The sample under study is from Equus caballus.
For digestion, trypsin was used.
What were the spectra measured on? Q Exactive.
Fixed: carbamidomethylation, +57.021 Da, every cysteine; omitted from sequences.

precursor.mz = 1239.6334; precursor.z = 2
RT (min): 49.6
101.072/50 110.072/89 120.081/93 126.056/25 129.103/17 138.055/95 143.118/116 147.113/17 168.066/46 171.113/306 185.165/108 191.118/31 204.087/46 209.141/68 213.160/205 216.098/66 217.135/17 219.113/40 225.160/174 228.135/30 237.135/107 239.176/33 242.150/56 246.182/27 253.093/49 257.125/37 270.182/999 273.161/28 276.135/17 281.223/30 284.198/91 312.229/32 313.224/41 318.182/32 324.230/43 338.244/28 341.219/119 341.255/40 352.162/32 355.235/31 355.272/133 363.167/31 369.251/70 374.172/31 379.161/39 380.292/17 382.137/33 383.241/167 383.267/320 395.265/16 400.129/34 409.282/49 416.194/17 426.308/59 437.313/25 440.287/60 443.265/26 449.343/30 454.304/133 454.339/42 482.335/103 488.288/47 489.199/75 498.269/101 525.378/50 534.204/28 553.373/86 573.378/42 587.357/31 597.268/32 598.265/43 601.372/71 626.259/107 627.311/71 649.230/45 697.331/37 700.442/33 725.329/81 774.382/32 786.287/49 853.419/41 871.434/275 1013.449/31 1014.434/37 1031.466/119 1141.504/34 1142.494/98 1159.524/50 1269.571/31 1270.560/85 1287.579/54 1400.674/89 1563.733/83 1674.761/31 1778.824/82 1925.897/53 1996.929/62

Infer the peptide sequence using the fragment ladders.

Charge 2+ and m/z 1239.6334 put the neutral mass of the precursor at 2477.252 Da.

From the C-terminus, the y series, with water plus one proton (19.018) as its origin:
y1 147.113: +128.095 = K
y2 246.182: +99.069 = V
y3 383.241: +137.059 = H
y4 498.269: +115.028 = D
y5 627.311: +129.042 = E
y6 774.382: +147.071 = F
y7 871.434: +97.052 = P
y8 1031.466: +160.032 = C(+57.02)
y9 1159.524: +128.058 = Q
y10 1287.579: +128.055 = Q
y11 1400.674: +113.095 = L/I
y12 1563.733: +163.059 = Y
y14 1778.824: +215.091 = perhaps N + T, or Q + S (order unknown)
y15 1925.897: +147.073 = F
y16 1996.929: +71.032 = A
From the last y ion to the intact peptide (MH+): 481.33 = a gap, left open

b series, reading in from the N-terminus, initial value a proton (1.007):
b2 171.113: +170.106 = perhaps A + V, or G + L/I (order unknown)
b3 270.182: +99.069 = V
b4 383.267: +113.085 = L/I
b5 482.335: +99.068 = V
b6 553.373: +71.038 = A
b7 700.442: +147.069 = F

Reading, N- to C-terminus: [170.106]VLVAF[215.091]YLQQCPFEDHVK (unresolved stretches are given as masses). L = Leu or Ile.

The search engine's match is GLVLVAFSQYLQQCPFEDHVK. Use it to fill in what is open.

170.106: GL, 170.106 by calculation
215.091: SQ, 215.091 by calculation
Total: 2477.241 Da calculated, 2477.252 Da from the precursor.

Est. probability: 99%
Identified fragments:
101.07: Imm-Q
110.07: Imm-H
120.08: Imm-F
129.10: y1-H2O
143.12: a2
147.11: y1
171.11: b2
185.17: int LV-CO
191.12: int AF-CO
209.14: int HV-CO
213.16: int LV
216.10: int SQ
219.11: int AF
237.14: int HV
242.15: int LQ
246.18: y2
253.09: int DH
257.13: int QQ
270.18: b3
284.20: int LVA
312.23: int VLV
318.18: int VAF
352.16: int DHV
355.27: a4
363.17: int FSQ
374.17: int PFE
379.16: int SQY
382.14: int EDH
383.24: y3
383.27: b4
454.34: a5
482.34: b5
489.20: int PFED
498.27: y4
525.38: a6
534.20: int CPFE
553.37: b6
626.26: int PFEDH
627.31: y5
700.44: b7
725.33: int PFEDHV
774.38: y6
853.42: y7-H2O
871.43: y7
1013.45: y8-H2O
1014.43: y8-NH3
1031.47: y8
1141.50: y9-H2O
1142.49: y9-NH3
1159.52: y9
1269.57: y10-H2O
1270.56: y10-NH3
1287.58: y10
1400.67: y11
1563.73: y12
1674.76: y13-NH3
1778.82: y14
1925.90: y15
1996.93: y16